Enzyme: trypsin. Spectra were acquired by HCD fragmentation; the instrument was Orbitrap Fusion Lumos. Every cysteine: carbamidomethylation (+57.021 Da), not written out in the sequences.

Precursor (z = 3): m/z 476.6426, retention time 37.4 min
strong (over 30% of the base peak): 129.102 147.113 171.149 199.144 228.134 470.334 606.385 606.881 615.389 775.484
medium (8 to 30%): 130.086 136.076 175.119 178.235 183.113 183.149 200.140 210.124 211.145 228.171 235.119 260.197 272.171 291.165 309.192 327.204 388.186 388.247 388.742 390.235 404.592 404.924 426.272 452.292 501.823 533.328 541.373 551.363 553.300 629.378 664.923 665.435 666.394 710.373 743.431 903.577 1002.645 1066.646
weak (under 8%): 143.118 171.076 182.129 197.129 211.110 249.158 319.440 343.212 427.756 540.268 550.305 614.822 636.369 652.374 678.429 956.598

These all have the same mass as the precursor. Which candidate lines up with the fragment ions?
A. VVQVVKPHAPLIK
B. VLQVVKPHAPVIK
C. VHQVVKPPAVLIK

Option: A; peptide: VVQVVKPHAPLIK.

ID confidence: 99%
Annotation:
  129.102 y1-H2O+
  130.086 y1-NH3+
  147.113 y1+
  171.149 a2+
  183.149 int(PL-CO)
  199.144 b2+
  200.140 int(VQ-CO)
  211.145 int(PL)
  228.134 int(VQ)
  228.171 int(VK)
  235.119 int(PH)
  260.197 y2+
  309.192 b3-H2O+
  327.204 b3+
  388.247 y7++
  426.272 b4+
  452.292 y8++
  470.334 y4+
  501.823 y9++
  541.373 y5+
  551.363 y10++
  606.881 y11-NH3++
  615.389 y11++
  629.378 int(PHAPLI)
  664.923 y12++
  678.429 y6+
  775.484 y7+
  903.577 y8+
  1002.645 y9+